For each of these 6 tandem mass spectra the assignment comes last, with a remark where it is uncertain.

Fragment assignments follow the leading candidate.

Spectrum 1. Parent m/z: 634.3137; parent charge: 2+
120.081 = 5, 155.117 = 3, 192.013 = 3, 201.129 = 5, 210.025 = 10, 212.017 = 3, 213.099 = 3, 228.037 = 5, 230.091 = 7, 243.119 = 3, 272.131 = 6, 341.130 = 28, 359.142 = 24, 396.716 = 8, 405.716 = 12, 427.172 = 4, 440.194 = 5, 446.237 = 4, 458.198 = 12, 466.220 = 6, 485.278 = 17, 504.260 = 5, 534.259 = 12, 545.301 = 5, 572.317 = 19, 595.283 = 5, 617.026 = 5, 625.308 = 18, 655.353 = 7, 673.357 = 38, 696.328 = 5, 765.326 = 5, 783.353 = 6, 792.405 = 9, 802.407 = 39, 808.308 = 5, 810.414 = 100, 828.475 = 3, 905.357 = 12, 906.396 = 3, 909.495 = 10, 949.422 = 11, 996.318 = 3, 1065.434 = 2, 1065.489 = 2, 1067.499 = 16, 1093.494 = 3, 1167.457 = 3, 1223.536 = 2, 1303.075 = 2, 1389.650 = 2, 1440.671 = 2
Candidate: no confident match
Precursor neutral mass: 1266.613 Da

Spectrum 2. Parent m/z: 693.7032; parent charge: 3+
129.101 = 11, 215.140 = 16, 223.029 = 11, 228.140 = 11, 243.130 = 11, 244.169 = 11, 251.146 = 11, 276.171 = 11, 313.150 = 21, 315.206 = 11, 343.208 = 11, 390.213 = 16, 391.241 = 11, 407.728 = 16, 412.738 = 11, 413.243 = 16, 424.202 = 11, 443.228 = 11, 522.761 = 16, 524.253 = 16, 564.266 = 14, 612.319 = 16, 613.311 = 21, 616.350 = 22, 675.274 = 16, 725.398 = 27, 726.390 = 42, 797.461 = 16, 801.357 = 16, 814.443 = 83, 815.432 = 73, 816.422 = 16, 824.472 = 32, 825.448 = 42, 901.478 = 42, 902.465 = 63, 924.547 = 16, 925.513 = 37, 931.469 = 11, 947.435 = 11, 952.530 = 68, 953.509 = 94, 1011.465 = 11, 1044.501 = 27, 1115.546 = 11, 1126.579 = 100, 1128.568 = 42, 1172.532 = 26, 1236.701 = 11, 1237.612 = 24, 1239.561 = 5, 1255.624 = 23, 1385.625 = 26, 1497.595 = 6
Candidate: no confident match
Precursor neutral mass: 2078.088 Da

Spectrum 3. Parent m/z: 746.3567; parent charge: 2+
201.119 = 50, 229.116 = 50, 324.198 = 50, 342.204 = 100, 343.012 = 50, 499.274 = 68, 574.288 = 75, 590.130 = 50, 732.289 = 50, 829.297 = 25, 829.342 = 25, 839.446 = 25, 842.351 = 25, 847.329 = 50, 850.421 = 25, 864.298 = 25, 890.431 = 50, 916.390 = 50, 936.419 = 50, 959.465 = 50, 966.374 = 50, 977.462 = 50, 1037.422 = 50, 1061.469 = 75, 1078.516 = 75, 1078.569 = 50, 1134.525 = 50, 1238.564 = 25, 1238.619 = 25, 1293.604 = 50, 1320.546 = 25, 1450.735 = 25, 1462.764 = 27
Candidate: not identified
Precursor neutral mass: 1490.699 Da

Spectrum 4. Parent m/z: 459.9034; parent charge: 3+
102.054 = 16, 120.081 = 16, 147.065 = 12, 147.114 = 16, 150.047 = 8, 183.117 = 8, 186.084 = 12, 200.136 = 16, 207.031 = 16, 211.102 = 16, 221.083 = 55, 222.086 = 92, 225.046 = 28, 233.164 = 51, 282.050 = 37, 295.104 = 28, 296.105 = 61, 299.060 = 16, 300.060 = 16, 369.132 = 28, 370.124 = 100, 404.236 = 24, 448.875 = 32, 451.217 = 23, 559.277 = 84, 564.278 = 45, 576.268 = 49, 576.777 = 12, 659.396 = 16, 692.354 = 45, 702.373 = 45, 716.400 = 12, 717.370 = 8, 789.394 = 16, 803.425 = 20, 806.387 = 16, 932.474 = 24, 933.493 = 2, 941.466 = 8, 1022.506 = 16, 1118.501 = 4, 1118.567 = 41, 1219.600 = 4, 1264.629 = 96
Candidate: no reliable match
Precursor neutral mass: 1376.688 Da

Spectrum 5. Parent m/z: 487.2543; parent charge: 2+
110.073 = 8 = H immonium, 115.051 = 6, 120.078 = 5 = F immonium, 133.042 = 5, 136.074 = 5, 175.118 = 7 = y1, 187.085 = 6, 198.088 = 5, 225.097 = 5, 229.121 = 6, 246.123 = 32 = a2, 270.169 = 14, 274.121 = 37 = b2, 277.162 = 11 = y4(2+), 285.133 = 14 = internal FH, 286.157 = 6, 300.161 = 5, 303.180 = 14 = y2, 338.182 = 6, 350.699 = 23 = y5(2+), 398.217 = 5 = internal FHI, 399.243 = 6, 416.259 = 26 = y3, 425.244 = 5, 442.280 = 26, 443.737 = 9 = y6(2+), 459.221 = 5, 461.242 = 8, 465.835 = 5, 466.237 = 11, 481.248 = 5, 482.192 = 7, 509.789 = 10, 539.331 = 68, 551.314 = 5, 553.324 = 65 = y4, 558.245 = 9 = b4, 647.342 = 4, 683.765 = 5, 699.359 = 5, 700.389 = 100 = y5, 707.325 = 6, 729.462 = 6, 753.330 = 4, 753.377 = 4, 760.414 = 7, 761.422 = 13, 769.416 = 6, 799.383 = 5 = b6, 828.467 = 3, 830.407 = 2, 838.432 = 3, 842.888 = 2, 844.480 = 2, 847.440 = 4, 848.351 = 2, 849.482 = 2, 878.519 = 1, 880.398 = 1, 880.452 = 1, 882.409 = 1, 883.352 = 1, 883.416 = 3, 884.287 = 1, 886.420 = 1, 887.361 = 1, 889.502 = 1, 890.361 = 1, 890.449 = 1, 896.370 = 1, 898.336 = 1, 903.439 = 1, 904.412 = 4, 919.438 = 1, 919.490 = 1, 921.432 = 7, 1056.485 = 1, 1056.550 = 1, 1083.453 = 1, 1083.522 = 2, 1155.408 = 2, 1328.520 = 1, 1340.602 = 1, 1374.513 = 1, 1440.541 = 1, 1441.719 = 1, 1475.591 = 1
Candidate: SWFHIQR - 0.90
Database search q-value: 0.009; Precursor neutral mass: 972.494 Da

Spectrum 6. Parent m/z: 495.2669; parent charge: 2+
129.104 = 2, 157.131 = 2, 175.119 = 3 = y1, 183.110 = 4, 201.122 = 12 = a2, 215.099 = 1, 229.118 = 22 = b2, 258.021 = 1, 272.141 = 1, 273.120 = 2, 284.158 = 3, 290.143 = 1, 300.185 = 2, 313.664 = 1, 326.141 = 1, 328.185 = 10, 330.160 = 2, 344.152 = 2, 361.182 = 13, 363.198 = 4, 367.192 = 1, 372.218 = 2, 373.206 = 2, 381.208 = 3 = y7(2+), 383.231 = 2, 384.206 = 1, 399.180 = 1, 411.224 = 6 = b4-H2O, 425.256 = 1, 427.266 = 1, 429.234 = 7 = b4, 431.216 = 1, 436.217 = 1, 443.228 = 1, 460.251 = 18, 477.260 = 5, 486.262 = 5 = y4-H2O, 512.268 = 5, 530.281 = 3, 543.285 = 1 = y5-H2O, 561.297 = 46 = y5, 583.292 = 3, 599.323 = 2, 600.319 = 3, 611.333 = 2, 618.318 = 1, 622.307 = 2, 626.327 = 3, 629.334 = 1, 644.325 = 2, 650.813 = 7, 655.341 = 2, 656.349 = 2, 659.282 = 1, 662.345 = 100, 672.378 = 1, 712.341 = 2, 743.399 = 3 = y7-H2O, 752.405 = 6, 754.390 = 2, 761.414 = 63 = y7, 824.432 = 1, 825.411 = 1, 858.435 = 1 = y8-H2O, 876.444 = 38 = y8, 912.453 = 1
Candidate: IDTVGTDIR - 0.40; or IDVTGTDIR - 0.35; or IDTVTGDIR - 0.15
The peaks leave doubt about the order of one residue pair.
Precursor neutral mass: 988.519 Da

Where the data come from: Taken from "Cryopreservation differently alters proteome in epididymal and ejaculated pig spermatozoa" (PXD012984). Biological source: Sus scrofa domesticus. Sample conditions: material: spermatozoa. Cleavage enzyme: trypsin. The instrument in this experiment was TripleTOF 5600.